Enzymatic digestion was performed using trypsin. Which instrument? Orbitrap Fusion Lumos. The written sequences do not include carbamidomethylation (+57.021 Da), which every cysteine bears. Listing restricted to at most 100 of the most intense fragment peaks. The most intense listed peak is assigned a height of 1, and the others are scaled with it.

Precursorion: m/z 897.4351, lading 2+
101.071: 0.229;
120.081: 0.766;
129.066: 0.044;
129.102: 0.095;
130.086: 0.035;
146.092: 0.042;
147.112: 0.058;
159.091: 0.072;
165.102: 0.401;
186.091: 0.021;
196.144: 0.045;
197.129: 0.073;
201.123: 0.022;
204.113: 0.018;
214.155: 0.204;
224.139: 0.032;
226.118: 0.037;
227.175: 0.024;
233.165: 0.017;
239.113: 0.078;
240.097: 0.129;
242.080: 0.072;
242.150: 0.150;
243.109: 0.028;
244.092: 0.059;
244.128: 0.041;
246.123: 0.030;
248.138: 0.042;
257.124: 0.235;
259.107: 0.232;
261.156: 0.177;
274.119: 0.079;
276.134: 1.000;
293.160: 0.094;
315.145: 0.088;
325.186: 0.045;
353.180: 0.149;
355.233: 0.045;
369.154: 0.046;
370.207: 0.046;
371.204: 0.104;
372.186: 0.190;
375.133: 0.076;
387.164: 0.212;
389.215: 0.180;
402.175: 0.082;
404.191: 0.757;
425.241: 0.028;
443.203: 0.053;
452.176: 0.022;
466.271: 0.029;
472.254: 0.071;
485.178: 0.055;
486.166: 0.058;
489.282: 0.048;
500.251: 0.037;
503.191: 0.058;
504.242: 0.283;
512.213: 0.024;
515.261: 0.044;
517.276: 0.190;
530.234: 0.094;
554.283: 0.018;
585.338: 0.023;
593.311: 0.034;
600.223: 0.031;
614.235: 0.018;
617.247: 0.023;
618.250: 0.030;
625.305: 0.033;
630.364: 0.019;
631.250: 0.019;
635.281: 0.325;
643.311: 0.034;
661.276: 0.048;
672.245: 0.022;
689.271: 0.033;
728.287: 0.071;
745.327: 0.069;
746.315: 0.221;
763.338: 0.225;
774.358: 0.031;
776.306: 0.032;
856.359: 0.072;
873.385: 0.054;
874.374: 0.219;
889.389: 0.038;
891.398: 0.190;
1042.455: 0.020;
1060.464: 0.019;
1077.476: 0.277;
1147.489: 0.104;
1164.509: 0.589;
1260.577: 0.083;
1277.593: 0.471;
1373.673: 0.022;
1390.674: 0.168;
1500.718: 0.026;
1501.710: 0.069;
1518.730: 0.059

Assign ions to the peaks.
147.11 y(1) +K | 261.16 y(2) +N | 389.22 y(3) +Q | 504.24 y(4) +D | 635.28 y(5) +M | 763.34 y(6) +Q | 891.40 y(7) +Q | 1077.48 y(8) +W | 1164.51 y(9) +S | 1277.59 y(10) +L | 1390.67 y(11) +I | 1518.73 y(12) +Q | 276.13 b(2) +FQ | 404.19 b(3) +Q | 517.28 b(4) +I | 630.36 b(5) +L | 129.10 y(1)-H2O | 130.09 y(1)-NH3 | 244.13 y(2)-NH3 | 371.20 y(3)-H2O | 372.19 y(3)-NH3 | 618.25 y(5)-NH3 | 745.33 y(6)-H2O | 746.32 y(6)-NH3 | 873.39 y(7)-H2O | 874.37 y(7)-NH3 | 530.23 y(8)-H2O 2+ | 1147.49 y(9)-NH3 | 1260.58 y(10)-NH3 | 1500.72 y(12)-H2O | 1501.71 y(12)-NH3 | 259.11 b(2)-NH3 | 387.16 b(3)-NH3 | 500.25 b(4)-NH3 | 248.14 a(2) | 489.28 a(4) | 201.12 int LS | 214.16 int QI-CO | 227.18 int IL | 242.15 int QI | 243.11 int QN | 244.09 int DQ | 246.12 int SW-CO | 257.12 int QQ | 274.12 int SW | 315.15 int WQ | 355.23 int QIL | 370.21 int QQI | 375.13 int QMD | 402.18 int SWQ | 443.20 int WQQ | 503.19 int QQMD | 515.26 int LSWQ | 101.07 Imm-Q | 120.08 Imm-F | 159.09 Imm-W

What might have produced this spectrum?
* FQQILSWQQMDQNK (prob. 99%)